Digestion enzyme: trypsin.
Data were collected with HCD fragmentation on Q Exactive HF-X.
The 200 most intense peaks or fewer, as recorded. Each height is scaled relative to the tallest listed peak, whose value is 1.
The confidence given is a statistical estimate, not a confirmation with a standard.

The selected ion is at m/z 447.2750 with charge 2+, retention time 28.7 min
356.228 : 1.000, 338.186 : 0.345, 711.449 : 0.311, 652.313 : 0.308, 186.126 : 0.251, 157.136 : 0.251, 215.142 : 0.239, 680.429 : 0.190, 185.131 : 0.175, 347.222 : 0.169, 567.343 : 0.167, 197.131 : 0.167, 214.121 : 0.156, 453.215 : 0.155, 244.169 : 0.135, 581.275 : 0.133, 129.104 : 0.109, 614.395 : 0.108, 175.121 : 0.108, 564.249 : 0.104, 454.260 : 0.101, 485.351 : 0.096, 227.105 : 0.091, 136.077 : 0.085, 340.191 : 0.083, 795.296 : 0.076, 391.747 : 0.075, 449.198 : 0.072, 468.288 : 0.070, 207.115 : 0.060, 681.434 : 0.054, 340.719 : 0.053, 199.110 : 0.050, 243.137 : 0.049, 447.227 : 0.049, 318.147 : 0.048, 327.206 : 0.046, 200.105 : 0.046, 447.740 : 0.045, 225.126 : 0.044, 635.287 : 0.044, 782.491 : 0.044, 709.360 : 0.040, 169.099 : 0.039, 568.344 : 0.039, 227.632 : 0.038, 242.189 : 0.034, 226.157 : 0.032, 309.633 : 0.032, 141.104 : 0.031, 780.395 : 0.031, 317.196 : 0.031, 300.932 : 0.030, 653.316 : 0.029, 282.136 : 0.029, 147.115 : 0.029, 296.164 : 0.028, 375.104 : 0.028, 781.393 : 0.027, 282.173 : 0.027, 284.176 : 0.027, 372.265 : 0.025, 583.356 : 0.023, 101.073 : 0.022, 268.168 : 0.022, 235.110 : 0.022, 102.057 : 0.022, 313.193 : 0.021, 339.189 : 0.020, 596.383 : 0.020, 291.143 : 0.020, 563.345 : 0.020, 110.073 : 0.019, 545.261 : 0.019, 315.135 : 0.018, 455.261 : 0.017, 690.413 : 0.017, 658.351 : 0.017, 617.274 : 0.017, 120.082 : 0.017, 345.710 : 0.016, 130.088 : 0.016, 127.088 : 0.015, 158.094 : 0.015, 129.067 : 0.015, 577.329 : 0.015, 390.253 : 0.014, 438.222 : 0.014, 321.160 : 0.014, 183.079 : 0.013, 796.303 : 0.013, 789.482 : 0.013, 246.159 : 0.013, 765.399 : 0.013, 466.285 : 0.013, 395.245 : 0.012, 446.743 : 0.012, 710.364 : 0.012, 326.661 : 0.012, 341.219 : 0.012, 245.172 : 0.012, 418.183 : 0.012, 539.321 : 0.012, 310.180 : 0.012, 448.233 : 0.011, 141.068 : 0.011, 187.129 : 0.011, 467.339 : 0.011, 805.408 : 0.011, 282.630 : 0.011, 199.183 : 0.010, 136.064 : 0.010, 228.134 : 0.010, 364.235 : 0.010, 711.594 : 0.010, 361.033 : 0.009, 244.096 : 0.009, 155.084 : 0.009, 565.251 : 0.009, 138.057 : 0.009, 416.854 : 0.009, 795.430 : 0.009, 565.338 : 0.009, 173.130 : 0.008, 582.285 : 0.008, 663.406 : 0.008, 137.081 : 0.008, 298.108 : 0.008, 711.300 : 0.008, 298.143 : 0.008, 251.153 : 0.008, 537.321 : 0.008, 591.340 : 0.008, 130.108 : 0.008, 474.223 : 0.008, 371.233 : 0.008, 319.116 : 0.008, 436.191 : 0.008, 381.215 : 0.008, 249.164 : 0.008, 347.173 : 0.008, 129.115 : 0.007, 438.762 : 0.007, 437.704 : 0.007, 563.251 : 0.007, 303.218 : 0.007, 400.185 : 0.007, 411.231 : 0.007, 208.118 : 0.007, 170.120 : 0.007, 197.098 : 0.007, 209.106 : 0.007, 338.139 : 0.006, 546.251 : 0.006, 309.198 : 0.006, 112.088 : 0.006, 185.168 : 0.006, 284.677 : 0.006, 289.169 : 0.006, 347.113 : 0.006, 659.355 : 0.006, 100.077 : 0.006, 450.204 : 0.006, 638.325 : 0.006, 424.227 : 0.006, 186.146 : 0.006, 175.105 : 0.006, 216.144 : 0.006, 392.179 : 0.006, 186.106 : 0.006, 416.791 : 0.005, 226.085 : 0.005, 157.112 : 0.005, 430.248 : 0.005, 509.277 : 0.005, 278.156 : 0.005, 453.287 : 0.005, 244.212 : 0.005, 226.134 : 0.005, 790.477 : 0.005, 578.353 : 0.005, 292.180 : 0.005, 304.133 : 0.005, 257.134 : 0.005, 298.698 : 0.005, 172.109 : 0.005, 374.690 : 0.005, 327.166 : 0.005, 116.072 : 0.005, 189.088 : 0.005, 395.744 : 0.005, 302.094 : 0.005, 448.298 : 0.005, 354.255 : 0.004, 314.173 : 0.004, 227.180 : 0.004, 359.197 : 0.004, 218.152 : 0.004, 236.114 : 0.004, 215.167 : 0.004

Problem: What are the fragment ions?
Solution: imm. H = 110.073, imm. R-17 = 112.088, imm. R = 129.115, y1-18 = 157.112, y1-17 = 158.094, y1 = 175.121, a2 = 186.126, a2 iso1 = 187.129, b2 = 214.121, y4^2 = 227.632, y4^2 iso1 = 228.134, y2 = 246.159, y5^2 = 284.176, y5^2 iso1 = 284.677, b3-18 = 309.198, b3-17 = 310.180, y3 = 317.196, b3 = 327.206, y6^2 = 340.719, y6^2 iso1 = 341.219, y7^2 = 390.253, precursor-17^2 = 438.762, y4 = 454.260, y4 iso1 = 455.261, y5 = 567.343, y5 iso1 = 568.344, y6-17 = 663.406, y6 = 680.429, y6 iso1 = 681.434

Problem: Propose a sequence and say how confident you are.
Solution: NVILHAAR (confidence 0.99)
Looks chimeric with: ELAQDYR, 2+, precursor 447.72. Ions: b2 = 243.137, b3 = 314.173, y2 = 338.186, y3 = 453.215, y4 = 581.275, y5 = 652.313, y6 = 765.399